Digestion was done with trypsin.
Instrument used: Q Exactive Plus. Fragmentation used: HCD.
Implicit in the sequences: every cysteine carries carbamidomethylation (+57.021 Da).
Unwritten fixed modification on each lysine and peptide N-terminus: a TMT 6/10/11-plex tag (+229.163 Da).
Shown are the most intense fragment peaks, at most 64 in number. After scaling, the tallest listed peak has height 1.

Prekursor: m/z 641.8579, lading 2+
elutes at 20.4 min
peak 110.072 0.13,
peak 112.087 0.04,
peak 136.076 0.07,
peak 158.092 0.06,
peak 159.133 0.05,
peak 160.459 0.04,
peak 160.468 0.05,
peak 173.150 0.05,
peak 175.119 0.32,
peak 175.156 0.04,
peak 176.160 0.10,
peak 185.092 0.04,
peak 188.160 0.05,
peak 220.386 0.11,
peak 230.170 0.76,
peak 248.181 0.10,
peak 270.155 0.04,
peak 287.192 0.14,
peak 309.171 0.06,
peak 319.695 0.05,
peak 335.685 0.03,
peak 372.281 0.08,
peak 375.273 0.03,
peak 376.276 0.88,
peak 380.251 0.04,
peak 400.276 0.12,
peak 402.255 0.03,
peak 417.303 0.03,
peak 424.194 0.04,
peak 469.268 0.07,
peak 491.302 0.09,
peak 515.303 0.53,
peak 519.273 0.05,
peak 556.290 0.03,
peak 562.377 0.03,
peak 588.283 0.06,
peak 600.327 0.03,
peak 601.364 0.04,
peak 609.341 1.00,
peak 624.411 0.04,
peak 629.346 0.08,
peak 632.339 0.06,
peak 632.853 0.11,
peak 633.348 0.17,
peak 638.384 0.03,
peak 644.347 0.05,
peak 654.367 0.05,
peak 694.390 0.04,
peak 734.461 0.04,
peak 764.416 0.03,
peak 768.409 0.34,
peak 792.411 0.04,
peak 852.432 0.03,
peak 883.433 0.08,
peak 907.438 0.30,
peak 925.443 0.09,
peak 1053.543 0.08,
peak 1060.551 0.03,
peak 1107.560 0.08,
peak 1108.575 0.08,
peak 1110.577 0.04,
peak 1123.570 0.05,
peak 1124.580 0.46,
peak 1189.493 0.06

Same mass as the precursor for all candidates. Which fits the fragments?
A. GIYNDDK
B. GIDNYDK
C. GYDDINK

Option B. Matched b and y ions stand at 7 for A, 11 for B and 3 for C.

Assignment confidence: secure
Peak annotations: imm Y = 136.08, cleaved tag = 230.17, b1 = 287.19, a2 = 372.28, y1 = 376.28, b2 = 400.28, y2 = 491.30, b3 = 515.30, b4 = 629.35, precursor-H2O++ = 632.85, precursor-NH3++ = 633.35, y3 = 654.37, a5 = 764.42, y4 = 768.41, b5 = 792.41, y5 = 883.43, b6 = 907.44